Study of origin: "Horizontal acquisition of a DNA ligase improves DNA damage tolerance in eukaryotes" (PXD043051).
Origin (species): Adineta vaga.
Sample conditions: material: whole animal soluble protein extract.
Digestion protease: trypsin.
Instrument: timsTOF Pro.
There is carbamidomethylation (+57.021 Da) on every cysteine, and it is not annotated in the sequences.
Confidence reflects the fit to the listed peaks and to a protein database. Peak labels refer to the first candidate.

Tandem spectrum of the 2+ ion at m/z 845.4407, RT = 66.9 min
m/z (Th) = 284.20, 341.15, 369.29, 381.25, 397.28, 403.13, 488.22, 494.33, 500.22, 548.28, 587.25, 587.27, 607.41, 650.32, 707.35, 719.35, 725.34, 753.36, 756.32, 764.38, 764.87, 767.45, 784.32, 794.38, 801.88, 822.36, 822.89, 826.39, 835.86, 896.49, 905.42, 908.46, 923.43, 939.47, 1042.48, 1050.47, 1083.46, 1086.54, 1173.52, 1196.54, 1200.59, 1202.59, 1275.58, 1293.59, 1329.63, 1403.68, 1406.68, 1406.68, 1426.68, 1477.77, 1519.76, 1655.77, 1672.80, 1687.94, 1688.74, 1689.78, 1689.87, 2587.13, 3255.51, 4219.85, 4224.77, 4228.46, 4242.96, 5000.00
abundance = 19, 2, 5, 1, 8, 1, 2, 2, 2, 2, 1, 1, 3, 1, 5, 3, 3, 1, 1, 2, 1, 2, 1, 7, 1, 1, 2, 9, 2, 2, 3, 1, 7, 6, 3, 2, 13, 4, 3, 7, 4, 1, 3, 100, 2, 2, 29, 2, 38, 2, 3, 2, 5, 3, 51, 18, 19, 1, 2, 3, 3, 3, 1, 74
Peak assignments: 1293.59 -> y11 | 1406.68 -> y12 | 284.20 -> b3 | 1689.87 -> precursor | 1083.46 -> y9 | 397.28 -> b4 | 923.43 -> y8 | 1196.54 -> y10 | 794.38 -> y7 | 707.35 -> y6 | 369.29 -> a4 | 1519.76 -> y13 | 607.41 -> b6 | 1275.58 -> y11-H2O | 905.42 -> y8-H2O | 896.49 -> b8 | 767.45 -> b7 | 494.33 -> b5 | 500.22 -> internal-PLCE | 650.32 -> y5 | 587.25 -> internal-PLCES
Best candidate: GIILPLCESGTCTLR, probability 0.99
Modified residues: only the fixed ones
Explained intensity: 47%